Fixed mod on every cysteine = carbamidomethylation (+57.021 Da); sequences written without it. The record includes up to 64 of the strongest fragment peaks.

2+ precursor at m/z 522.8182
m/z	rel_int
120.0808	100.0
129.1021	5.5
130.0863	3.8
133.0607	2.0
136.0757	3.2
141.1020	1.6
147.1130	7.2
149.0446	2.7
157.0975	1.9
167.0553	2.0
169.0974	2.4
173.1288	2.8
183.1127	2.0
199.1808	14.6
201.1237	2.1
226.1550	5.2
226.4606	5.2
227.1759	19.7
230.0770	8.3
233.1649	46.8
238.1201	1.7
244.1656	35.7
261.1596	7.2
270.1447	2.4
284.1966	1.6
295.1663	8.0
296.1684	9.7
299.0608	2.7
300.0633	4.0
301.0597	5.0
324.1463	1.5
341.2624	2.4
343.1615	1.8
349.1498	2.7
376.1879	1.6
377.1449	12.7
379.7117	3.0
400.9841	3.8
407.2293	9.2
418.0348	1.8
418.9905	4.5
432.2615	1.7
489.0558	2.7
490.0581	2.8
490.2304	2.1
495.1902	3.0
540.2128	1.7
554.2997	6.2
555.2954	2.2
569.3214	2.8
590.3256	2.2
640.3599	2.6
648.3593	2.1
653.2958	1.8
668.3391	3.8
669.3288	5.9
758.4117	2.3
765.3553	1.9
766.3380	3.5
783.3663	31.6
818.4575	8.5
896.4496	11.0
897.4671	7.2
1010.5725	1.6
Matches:
1. LLGLTSAELK, probable
Modified residues: none
Chemical formula: C47H85N11O15
Precursor mass error: -0.8 ppm
Backbone bonds with an ion: 4 of 9
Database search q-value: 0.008
Observed mass: 1043.622 Da
Peaks accounted for: 129.1021 [y1-H2O] | 130.0863 [y1-NH3] | 147.1130 [y1] | 199.1808 [a2] | 227.1759 [b2] | 284.1966 [b3] | 648.3593 [y6] | 818.4575 [y8]

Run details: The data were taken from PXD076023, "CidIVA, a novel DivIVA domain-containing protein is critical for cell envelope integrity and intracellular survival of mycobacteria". The sample: organism: Mycobacterium smegmatis; material: cell lysate immunoprecipitate; treatment: anti-FLAG pull-down; time: 12 h growth. The proteins had been digested by trypsin. Recorded with HCD fragmentation (instrument: orbitrap).